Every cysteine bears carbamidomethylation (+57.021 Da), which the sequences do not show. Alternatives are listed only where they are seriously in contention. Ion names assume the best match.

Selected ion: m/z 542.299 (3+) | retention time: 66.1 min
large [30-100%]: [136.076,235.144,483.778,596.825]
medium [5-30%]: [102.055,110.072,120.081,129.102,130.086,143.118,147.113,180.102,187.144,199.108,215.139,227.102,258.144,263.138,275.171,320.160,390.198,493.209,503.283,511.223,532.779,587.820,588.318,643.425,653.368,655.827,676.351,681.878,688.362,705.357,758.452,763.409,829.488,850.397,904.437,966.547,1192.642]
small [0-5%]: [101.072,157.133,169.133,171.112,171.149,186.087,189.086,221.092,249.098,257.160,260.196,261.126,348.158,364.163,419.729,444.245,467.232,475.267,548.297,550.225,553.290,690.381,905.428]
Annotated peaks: y1 +K (147.113), y2 +L (260.196), y5 +NLR (643.425), y6 +D (758.452), y7 +A (829.488), y8 +H (966.547), y8++ (483.778), y9++ +E (548.297), y10 +P (1192.642), y10++ (596.825), y11++ +I (653.368), y12++ +G (681.878), y13++ +Y (763.409), b2 +VY (263.138), b3 +G (320.160), y1-H2O (129.102), y1-NH3 (130.086), y8-NH3++ (475.267), y10-H2O++ (587.820), y10-NH3++ (588.318), a2 (235.144), int(GI-CO) (143.118), int(GI) (171.112), int(PE-CO) (199.108), int(YG) (221.092), int(PE) (227.102), int(PEH) (364.163), int(PEHAD) (550.225), imm. E (102.055), imm. H (110.072), imm. Y (136.076)
Putative IDs:
1. VYGIPEHADNLRLK	99%
Matched intensity: 73%
Bond coverage: 11 of 13
Taxon: Homo sapiens
Measured neutral mass: 1623.875 Da

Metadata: Organism(s): Homo sapiens. Conditions of this sample: method: Q Exactive, LC-MS/MS. Frag. method: HCD.